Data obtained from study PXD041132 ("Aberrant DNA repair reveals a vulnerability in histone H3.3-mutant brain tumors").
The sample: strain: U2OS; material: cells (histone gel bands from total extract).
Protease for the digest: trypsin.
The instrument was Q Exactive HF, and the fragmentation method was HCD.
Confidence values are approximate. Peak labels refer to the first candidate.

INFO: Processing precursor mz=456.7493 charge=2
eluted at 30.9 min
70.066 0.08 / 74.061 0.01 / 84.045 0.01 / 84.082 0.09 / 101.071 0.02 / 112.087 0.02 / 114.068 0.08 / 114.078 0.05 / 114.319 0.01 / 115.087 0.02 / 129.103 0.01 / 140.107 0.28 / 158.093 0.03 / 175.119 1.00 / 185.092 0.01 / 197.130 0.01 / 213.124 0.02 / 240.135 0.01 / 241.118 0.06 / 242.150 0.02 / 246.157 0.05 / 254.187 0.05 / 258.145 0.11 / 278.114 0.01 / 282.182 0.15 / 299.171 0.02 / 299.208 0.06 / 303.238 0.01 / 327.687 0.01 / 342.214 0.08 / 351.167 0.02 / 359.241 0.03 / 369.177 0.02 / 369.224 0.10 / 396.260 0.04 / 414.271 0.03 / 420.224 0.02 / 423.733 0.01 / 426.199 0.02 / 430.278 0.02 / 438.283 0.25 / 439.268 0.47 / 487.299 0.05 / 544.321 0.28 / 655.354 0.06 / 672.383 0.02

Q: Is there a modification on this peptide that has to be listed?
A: Yes. To be listed: propionylation on K7.

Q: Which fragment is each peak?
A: 175.119 is y1, 246.157 is y2, 430.278 is y3, 487.299 is y4, 544.321 is y5, 369.177 is b4, 426.199 is b5, 158.093 is y1-NH3, 351.167 is b4-H2O, 185.092 is a2, 242.150 is internal GK(+56.03), 299.171 is internal GGK(+56.03), 70.066 is Imm-P, 112.087 is Imm-R-NH3

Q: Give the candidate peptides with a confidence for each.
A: DPGVGGK(+56.03)AR
Estimated confidence: probable

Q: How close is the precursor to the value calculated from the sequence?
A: Expected m/z 456.7485; deviation +1.7 ppm.

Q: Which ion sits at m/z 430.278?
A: Ion: y3. m/z: 430.278. Corresponds to the last 3 residues (KAR), charge 1+.

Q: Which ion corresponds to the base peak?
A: Ion: y1. m/z: 175.119. Corresponds to the last residue (R), charge 1+.